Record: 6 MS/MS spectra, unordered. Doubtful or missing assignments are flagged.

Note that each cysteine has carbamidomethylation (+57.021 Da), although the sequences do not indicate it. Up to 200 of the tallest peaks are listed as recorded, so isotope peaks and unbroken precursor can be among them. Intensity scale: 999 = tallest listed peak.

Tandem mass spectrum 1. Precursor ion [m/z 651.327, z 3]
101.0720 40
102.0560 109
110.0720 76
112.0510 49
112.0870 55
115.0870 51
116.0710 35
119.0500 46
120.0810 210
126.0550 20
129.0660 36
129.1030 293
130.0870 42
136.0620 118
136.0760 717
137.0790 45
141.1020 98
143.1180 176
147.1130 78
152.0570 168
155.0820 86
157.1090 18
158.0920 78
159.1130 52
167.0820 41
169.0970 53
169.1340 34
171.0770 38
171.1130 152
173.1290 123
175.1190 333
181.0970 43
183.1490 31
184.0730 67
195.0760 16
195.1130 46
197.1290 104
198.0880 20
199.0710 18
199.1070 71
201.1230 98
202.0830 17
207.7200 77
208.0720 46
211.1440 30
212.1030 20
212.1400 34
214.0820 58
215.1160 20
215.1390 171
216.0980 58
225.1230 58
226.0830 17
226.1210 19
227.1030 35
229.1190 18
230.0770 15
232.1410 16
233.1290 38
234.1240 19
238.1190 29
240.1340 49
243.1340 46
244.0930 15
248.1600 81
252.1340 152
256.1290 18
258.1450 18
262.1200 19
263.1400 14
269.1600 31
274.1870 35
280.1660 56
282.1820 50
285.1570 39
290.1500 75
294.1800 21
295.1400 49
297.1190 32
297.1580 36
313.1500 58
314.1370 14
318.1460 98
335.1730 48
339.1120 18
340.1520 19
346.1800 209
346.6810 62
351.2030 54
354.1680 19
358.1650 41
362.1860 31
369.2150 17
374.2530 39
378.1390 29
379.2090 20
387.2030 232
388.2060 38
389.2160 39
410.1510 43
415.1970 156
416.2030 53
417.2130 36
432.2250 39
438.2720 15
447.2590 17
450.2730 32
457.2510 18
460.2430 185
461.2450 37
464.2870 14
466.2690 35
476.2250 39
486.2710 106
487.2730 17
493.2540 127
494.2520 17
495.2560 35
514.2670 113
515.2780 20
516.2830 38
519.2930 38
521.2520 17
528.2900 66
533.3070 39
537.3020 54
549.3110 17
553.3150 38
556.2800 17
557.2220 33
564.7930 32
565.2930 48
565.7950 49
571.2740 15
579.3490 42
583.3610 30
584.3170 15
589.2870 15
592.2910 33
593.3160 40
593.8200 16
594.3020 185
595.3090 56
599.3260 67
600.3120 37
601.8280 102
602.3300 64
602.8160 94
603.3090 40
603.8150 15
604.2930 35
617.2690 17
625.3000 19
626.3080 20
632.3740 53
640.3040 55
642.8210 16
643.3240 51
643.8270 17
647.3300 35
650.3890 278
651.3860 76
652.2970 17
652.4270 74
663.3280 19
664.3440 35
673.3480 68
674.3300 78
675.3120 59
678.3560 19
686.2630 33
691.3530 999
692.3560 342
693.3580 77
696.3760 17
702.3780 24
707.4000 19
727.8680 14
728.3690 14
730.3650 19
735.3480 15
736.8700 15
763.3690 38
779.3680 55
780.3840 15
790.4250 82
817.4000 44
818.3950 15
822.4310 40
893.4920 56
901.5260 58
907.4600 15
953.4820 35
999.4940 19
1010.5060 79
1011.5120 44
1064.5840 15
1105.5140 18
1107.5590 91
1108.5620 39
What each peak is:
m/z 112.0870: imm. R-NH3
m/z 120.0810: imm. F
m/z 136.0760: imm. Y
m/z 137.0790: imm. Y 13C
m/z 141.1020: internal-AP-CO
m/z 155.0820: internal-PG
m/z 157.1090: y1-H2O
m/z 158.0920: y1-NH3
m/z 169.0970: internal-AP
m/z 169.1340: internal-VP-CO
m/z 171.1130: internal-PT-CO
m/z 173.1290: a2
m/z 175.1190: y1
m/z 181.0970: internal-PT-H2O
m/z 183.1490: internal-PL-CO
m/z 195.1130: internal-PP
m/z 197.1290: internal-VP
m/z 198.0880: internal-TN-H2O
m/z 199.1070: internal-PT
m/z 201.1230: b2
m/z 211.1440: internal-PL
m/z 215.1160: y2-NH3
m/z 216.0980: internal-TN
m/z 232.1410: y2
m/z 234.1240: internal-NF-CO
m/z 252.1340: internal-PPG
m/z 262.1200: internal-NF
m/z 263.1400: internal-YV
m/z 282.1820: b3-H2O
m/z 295.1400: internal-PTN-H2O
m/z 313.1500: internal-PTN
m/z 318.1460: internal-PGY
m/z 346.1800: y6^2
m/z 346.6810: y6^2 13C
m/z 362.1860: y3-NH3
m/z 369.2150: b4-H3PO4
m/z 379.2090: y3
m/z 387.2030: y7-NH3^2
m/z 415.1970: internal-PPGY
m/z 416.2030: internal-PPGY 13C
m/z 417.2130: internal-PGYV
m/z 466.2690: b5-H3PO4
m/z 476.2250: y4-NH3
m/z 493.2540: y4
m/z 514.2670: internal-PPGYV
m/z 533.3070: internal-PLAPPG
m/z 579.3490: b6-H3PO4
m/z 594.3020: y5
m/z 595.3090: y5 13C
m/z 602.8160: y11^2
m/z 673.3480: y6-H2O
m/z 674.3300: y6-NH3
m/z 691.3530: y6
m/z 692.3560: y6 13C
m/z 693.3580: y6 13C2
m/z 790.4250: y7
m/z 953.4820: y8
m/z 999.4940: b10
m/z 1010.5060: y9
m/z 1011.5120: y9 13C
m/z 1064.5840: b11-H3PO4
m/z 1107.5590: y10
m/z 1108.5620: y10 13C
Proposed peptide: LSVS(+79.97)PLAPPGYVPTNFGR [95%]
Calculated mass: 1950.9605 Da; Matched intensity: 52%; Bonds covered: 12 of 17; Organism: Neurospora crassa; Precursor neutral mass: 1950.959 Da

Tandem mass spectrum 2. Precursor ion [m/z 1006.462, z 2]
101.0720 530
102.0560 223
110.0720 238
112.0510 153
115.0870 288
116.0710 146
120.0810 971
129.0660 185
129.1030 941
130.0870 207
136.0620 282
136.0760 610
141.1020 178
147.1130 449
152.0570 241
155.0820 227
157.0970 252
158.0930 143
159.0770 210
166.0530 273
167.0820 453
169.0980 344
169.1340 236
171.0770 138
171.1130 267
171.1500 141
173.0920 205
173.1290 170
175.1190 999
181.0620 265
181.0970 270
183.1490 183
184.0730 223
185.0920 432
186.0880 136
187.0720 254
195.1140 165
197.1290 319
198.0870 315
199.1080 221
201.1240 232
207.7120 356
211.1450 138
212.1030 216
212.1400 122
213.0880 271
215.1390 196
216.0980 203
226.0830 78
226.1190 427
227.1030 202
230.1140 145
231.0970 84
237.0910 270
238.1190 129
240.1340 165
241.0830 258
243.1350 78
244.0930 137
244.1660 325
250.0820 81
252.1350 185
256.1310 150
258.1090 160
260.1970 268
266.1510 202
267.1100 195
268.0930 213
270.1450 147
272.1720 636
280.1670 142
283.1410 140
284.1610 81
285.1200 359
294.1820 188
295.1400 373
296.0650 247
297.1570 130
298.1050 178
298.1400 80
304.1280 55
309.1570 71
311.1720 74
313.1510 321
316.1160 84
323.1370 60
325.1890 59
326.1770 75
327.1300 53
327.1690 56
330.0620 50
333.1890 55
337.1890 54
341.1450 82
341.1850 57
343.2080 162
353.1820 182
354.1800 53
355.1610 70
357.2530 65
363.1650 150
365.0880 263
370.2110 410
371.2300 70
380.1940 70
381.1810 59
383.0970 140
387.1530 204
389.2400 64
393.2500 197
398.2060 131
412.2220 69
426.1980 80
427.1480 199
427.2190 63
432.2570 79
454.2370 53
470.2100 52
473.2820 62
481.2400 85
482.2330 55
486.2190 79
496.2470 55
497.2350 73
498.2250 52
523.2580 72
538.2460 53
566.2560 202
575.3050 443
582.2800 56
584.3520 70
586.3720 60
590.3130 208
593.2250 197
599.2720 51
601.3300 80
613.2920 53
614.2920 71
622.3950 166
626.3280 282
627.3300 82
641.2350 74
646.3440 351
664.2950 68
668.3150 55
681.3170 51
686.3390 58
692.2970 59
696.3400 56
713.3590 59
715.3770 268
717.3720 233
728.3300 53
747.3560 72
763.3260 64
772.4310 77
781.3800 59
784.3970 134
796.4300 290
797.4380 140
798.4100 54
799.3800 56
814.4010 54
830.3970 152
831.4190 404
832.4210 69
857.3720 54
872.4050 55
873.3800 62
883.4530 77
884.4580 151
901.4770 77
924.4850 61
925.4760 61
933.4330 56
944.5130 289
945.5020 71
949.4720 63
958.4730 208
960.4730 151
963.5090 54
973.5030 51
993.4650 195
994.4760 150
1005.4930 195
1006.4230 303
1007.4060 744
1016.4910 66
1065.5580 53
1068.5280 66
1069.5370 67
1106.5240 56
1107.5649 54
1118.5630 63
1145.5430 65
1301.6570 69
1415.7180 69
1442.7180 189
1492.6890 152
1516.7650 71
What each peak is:
m/z 101.0720: imm. Q
m/z 102.0560: imm. E
m/z 129.1030: y1-H2O
m/z 130.0870: y1-NH3
m/z 147.1130: y1
m/z 198.0870: b2-H3PO4
m/z 260.1970: y2
m/z 285.1200: b3-H3PO4
m/z 296.0650: b2
m/z 365.0880: b3-H2O
m/z 371.2300: y3-H2O
m/z 383.0970: b3
m/z 389.2400: y3
m/z 398.2060: b4-H3PO4
m/z 575.3050: y5
m/z 613.2920: b6-H3PO4
m/z 646.3440: y6
m/z 717.3720: y7
m/z 728.3300: b7-H3PO4
m/z 814.4010: y8-NH3
m/z 831.4190: y8
m/z 832.4210: y8 13C
m/z 857.3720: b8-H3PO4
m/z 944.5130: y9
m/z 1301.6570: y12
m/z 1516.7650: y14
Proposed peptide: S(+79.97)QSLTNDELLNAAGEELK [70%]; else SQS(+79.97)LTNDELLNAAGEELK [20%]
Organism: Neurospora crassa; Precursor neutral mass: 2010.909 Da

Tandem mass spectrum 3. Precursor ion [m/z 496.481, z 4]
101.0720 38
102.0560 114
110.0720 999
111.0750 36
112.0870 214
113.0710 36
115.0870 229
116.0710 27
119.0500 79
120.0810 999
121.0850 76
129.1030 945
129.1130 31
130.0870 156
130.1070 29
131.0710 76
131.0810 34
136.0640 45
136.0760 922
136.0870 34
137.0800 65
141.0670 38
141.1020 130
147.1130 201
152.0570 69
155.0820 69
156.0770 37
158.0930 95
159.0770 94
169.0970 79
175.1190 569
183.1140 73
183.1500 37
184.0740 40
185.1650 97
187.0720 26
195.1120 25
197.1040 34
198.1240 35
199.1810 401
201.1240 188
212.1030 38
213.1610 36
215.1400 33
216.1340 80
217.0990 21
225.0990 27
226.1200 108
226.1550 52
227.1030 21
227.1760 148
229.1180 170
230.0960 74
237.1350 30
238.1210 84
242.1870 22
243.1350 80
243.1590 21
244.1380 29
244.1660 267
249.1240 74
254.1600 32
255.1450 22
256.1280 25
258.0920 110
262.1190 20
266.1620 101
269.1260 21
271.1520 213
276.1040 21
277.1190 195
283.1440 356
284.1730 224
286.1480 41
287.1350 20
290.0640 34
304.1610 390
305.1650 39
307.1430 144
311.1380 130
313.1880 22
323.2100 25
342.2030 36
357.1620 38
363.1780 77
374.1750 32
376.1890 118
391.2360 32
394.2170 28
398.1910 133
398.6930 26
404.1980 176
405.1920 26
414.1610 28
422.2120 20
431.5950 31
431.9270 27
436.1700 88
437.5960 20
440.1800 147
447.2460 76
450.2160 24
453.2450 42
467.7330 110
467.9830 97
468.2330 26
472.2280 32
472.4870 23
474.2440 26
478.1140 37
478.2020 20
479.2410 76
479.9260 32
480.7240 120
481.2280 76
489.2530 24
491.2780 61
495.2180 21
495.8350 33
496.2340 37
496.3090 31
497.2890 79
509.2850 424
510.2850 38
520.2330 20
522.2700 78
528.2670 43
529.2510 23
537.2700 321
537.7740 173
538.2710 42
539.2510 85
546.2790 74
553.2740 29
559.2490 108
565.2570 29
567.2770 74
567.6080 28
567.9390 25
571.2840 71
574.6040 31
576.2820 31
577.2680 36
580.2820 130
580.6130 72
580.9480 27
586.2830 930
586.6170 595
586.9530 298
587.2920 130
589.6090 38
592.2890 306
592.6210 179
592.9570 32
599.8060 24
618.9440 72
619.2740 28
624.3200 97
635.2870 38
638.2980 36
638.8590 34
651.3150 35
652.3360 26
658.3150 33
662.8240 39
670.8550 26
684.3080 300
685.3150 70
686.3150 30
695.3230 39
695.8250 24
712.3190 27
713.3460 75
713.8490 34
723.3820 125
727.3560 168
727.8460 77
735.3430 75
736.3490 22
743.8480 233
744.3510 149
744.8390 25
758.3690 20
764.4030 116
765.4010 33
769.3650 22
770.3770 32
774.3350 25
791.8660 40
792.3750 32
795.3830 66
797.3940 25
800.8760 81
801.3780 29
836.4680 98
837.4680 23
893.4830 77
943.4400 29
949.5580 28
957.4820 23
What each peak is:
m/z 101.0720: imm. Q
m/z 102.0560: a1
m/z 120.0810: imm. F
m/z 121.0850: imm. F 13C
m/z 129.1030: y1-H2O
m/z 130.0870: y1-NH3
m/z 130.1070: y1-H2O 13C
m/z 136.0760: imm. Y
m/z 137.0800: imm. Y 13C
m/z 147.1130: y1
m/z 159.0770: a2
m/z 187.0720: b2
m/z 472.2280: y8^2
m/z 529.2510: y9^2
m/z 651.3150: y11^2
m/z 735.3430: y13-NH3^2
m/z 743.8480: y13^2
m/z 744.3510: y13^2 13C
m/z 795.3830: b7
m/z 943.4400: y8
Proposed peptide: EGFYQGIMNYGDFKGEK [40%]
Precursor neutral mass: 1981.895 Da

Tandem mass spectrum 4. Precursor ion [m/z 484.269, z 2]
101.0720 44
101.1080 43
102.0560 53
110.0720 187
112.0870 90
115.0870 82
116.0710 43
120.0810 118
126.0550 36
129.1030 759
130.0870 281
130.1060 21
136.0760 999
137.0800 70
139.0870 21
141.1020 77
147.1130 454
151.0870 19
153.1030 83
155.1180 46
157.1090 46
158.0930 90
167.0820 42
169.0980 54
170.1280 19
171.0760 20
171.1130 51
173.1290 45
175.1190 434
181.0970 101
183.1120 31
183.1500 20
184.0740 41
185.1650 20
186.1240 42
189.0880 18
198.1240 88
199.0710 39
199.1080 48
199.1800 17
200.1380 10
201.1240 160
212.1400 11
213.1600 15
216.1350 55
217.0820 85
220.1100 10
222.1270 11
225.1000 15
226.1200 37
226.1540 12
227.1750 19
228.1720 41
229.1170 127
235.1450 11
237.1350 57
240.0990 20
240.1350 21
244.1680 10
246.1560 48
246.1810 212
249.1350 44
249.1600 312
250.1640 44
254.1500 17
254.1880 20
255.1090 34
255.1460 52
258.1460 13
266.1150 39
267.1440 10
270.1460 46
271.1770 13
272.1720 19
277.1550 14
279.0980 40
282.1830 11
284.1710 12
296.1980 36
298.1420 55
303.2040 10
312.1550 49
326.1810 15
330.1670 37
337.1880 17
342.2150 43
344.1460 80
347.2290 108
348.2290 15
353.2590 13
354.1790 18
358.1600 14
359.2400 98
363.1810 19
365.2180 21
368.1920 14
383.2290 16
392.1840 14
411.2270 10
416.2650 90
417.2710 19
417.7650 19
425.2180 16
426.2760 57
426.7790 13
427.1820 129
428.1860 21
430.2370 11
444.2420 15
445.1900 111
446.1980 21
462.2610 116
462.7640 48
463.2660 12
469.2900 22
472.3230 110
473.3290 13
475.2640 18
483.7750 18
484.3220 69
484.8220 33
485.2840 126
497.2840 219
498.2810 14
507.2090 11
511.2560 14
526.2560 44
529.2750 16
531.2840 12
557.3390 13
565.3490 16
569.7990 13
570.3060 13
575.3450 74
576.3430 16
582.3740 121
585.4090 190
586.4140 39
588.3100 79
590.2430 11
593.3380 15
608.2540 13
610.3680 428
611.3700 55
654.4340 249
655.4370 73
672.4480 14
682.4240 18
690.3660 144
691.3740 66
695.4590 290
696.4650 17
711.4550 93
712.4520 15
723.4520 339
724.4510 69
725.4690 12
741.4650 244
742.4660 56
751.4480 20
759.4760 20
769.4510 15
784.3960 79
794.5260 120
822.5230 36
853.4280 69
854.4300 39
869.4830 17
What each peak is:
m/z 101.1080: a1
m/z 112.0870: imm. R-NH3
m/z 157.1090: y1-H2O
m/z 158.0930: y1-NH3
m/z 175.1190: y1
m/z 198.1240: b2-H2O
m/z 199.1080: b2-NH3
m/z 216.1350: b2
m/z 240.0990: b4-NH3^2
m/z 246.1560: y2
m/z 342.2150: y3-NH3
m/z 359.2400: y3
m/z 368.1920: y6-NH3^2
m/z 472.3230: y4
m/z 473.3290: y4 13C
m/z 475.2640: prec-H2O^2
m/z 585.4090: y5
m/z 586.4140: y5 13C
m/z 654.4340: y6-H3PO4
m/z 655.4370: y6-H3PO4 13C
m/z 741.4650: y7-H3PO4
m/z 742.4660: y7-H3PO4 13C
Proposed peptide: KSS(+79.97)LLLAR [99%]
Calculated mass: 966.5263 Da; Matched intensity: 18%; Bonds covered: 6 of 7; Organism: Neurospora crassa; Precursor neutral mass: 966.523 Da

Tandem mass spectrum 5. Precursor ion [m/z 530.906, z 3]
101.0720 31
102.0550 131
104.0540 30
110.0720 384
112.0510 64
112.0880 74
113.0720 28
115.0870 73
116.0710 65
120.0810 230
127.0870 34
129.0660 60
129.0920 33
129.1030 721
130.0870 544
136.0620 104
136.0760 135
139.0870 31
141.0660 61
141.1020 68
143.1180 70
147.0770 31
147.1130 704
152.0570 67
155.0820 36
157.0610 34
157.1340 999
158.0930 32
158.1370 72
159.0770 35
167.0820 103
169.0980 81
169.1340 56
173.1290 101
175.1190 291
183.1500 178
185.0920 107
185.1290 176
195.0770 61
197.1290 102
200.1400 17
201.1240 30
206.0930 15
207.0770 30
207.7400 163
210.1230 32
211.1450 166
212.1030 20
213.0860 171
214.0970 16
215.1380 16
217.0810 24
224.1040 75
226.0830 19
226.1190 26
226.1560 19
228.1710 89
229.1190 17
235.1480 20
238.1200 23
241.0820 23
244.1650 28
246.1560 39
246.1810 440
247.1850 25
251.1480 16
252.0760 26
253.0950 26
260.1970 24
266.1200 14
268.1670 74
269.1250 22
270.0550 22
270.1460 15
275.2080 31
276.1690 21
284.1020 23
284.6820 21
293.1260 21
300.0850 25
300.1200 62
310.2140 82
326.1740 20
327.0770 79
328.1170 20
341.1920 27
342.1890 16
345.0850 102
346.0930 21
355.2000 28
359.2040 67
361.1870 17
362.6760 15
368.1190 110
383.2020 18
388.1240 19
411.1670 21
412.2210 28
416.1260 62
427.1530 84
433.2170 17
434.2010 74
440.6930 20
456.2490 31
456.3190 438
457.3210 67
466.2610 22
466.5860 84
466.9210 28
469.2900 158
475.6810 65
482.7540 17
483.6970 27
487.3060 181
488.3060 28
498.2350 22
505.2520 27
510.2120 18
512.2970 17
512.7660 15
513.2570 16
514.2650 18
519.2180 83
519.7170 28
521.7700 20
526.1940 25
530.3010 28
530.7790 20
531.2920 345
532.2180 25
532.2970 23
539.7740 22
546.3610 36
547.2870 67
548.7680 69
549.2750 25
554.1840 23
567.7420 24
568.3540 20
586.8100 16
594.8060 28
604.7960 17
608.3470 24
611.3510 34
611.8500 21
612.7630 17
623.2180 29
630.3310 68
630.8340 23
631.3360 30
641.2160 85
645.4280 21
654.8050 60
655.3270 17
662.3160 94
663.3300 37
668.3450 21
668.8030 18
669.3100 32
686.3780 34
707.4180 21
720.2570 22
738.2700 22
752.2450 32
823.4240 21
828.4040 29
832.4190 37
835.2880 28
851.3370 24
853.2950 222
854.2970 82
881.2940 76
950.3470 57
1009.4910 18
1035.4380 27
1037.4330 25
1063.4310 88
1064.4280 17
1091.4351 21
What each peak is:
m/z 102.0550: imm. E
m/z 110.0720: imm. H
m/z 129.1030: y1-H2O
m/z 130.0870: y1-NH3
m/z 147.1130: y1
m/z 157.1340: a2
m/z 158.1370: a2 13C
m/z 185.1290: b2
m/z 228.1710: y2-H2O
m/z 246.1810: y2
m/z 247.1850: y2 13C
m/z 268.1670: b3-H3PO4
m/z 310.2140: internal-PIV
m/z 326.1740: internal-DPI
m/z 328.1170: internal-DDP
m/z 368.1190: internal-HDD
m/z 412.2210: y7^2
m/z 456.3190: y4
m/z 457.3210: y4 13C
m/z 505.2520: y9^2
m/z 519.2180: b10-H3PO4^2
m/z 519.7170: b10-H3PO4^2 13C
m/z 548.7680: y10^2
m/z 549.2750: y10^2 13C
m/z 567.7420: b11-H3PO4^2
m/z 654.8050: y12-H3PO4^2
m/z 686.3780: y6
m/z 1009.4910: y9
Proposed peptide: ALT(+79.97)ESGEHDDPIVK [95%]
Calculated mass: 1589.6974 Da; Matched intensity: 42%; Bonds covered: 8 of 13; Organism: Neurospora crassa; Precursor neutral mass: 1589.696 Da

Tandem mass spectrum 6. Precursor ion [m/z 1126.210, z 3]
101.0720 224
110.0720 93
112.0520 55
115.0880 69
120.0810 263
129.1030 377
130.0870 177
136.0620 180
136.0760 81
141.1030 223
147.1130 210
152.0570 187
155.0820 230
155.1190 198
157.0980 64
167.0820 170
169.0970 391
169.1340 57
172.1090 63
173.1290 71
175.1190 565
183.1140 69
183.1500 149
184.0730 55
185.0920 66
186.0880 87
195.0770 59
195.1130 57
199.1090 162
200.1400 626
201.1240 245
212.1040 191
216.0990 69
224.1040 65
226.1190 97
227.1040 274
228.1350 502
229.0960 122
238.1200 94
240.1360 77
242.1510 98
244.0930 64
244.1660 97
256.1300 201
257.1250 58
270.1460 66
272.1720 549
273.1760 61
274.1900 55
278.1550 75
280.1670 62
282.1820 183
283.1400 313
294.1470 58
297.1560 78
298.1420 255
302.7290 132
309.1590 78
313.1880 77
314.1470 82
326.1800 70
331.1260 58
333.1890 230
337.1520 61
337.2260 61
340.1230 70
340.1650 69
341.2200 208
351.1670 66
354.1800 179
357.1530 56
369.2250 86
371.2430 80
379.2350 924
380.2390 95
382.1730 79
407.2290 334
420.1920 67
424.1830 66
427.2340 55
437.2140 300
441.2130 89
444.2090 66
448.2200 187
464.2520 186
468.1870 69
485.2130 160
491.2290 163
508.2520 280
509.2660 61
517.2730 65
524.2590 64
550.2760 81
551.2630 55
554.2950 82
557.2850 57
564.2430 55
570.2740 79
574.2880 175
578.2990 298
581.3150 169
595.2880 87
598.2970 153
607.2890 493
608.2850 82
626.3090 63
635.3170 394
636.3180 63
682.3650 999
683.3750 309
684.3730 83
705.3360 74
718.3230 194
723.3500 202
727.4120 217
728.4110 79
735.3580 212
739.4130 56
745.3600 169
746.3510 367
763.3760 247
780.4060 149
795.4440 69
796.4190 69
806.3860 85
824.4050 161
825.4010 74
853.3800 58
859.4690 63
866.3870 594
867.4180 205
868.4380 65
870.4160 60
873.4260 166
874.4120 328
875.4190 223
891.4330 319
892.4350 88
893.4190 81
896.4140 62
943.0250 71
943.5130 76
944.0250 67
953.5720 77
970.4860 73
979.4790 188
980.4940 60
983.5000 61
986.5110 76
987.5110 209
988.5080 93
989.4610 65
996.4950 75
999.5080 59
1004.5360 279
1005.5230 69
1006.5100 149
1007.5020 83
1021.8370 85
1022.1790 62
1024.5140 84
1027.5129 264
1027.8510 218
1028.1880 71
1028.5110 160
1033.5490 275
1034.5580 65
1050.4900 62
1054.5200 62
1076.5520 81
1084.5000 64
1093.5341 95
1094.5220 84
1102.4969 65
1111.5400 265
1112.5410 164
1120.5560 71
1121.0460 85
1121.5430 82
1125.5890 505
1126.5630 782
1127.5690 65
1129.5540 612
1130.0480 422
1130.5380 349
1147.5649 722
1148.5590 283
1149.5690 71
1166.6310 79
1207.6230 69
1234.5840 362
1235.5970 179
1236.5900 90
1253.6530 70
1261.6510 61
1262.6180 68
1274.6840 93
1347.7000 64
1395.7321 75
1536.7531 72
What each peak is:
m/z 101.0720: a1
m/z 129.1030: y1-H2O
m/z 130.0870: y1-NH3
m/z 147.1130: y1
m/z 212.1040: internal-GPG
m/z 229.0960: internal-GNG
m/z 238.1200: y4-H2O^2
m/z 242.1510: b2
m/z 256.1300: internal-SPA
m/z 257.1250: internal-GQA
m/z 278.1550: y2
m/z 282.1820: internal-PAI
m/z 283.1400: internal-PGQ
m/z 309.1590: internal-PGPG
m/z 314.1470: internal-GQQ
m/z 340.1650: internal-GPGQ
m/z 354.1800: internal-PGQA
m/z 357.1530: internal-GNGQ
m/z 427.2340: internal-GQQI
m/z 437.2140: internal-PGPGQ
m/z 441.2130: internal-PGQAS
m/z 508.2520: internal-PGPGQA
m/z 550.2760: y5
m/z 574.2880: y11^2
m/z 607.2890: y6
m/z 718.3230: y7-NH3
m/z 735.3580: y7
m/z 780.4060: b8-H3PO4
m/z 866.3870: y8
m/z 867.4180: y17-NH3^2
m/z 979.4790: y9
m/z 1093.5341: prec-H3PO4^3
m/z 1102.4969: b10-NH3
m/z 1120.5560: prec-NH3^3
m/z 1129.5540: y23^2
m/z 1130.0480: y23^2 13C
m/z 1147.5649: y11
m/z 1148.5590: y11 13C
m/z 1149.5690: y11 13C2
m/z 1234.5840: y12
m/z 1235.5970: y12 13C
m/z 1236.5900: y12 13C2
m/z 1347.7000: y13
Proposed peptide: QLS(+79.97)IGNGQQIPGPGQASQTSLSPAIMQGGSQMK [90%]
Calculated mass: 3375.5952 Da; Matched intensity: 27%; Bonds covered: 12 of 32; Organism: Neurospora crassa; Precursor neutral mass: 3375.608 Da

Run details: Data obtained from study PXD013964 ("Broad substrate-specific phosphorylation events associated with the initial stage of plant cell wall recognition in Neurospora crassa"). This sample is of Neurospora crassa origin. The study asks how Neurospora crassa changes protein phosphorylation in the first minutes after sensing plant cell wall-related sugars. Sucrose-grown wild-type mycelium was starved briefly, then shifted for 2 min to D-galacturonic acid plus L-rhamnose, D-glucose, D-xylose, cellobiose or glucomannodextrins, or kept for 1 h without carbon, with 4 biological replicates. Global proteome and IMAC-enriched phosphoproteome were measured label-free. Proteolysis was carried out with trypsin. The mass spectrometer was Q Exactive.